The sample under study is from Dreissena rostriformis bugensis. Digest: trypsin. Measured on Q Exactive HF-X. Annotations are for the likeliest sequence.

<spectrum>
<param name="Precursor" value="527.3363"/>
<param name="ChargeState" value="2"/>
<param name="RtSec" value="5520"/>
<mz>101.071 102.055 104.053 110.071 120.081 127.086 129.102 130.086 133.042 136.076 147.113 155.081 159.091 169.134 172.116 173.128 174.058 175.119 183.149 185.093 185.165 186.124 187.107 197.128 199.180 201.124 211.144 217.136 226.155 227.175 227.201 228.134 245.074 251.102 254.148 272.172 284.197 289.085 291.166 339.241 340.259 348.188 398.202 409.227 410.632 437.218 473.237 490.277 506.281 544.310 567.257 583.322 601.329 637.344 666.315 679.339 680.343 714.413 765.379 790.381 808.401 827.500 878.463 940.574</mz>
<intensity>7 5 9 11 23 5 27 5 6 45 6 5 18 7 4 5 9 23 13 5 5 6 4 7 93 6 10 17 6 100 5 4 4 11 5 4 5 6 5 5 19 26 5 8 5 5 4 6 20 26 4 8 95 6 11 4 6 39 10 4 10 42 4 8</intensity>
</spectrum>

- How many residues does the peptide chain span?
  The peptide is 11 residues long.

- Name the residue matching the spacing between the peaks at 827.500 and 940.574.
  A residue mass of 113.084, that of leucine or isoleucine (L/I), matches the observed gap of 113.074.

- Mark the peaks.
  147.11 = y1 +K | 291.17 = y3 +SG | 348.19 = y4 +G | 544.31 = y6 +PV | 601.33 = y7 +G | 714.41 = y8 +I | 827.50 = y9 +L | 940.57 = y10 +L | 227.18 = b2 +IL | 340.26 = b3 +L | 129.10 = y1-H2O | 130.09 = y1-NH3 | 186.12 = y2-H2O | 187.11 = y2-NH3 | 583.32 = y7-H2O | 199.18 = a2 | 127.09 = int(GP-CO) | 155.08 = int(GP) | 169.13 = int(PV-CO) | 197.13 = int(PV) | 254.15 = int(GPV) | 284.20 = int(LIG) | 398.20 = int(PVGSG)

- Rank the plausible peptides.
  ILLIGPVGSGK, very high, 99%

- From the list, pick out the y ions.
  y1, y3, y4, y6, y7, y8, y9 and y10.